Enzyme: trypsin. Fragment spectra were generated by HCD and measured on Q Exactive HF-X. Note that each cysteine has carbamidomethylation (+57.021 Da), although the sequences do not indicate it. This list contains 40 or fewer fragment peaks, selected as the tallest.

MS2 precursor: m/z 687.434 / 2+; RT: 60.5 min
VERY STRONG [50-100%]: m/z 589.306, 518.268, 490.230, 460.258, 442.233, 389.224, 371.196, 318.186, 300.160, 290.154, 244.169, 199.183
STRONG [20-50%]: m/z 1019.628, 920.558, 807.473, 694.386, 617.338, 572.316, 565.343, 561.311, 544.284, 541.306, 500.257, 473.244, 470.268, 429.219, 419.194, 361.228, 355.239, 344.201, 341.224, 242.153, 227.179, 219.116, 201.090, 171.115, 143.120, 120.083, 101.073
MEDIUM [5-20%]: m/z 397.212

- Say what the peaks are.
  244.169 y2 +PK, 694.386 y6, 807.473 y7 +L, 920.558 y8 +L, 1019.628 y9 +V, 227.179 b2 +LL, 355.239 b3 +Q, 565.343 y10-H2O++, 199.183 a2, 101.073 imm. Q

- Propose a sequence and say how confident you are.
  LLQVLLSYSLPK (secure, 99%)

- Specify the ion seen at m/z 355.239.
  The m/z 355.239 peak is b3, meaning the first 3 residues (LLQ), charge 1+.

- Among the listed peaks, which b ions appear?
  b2 and b3.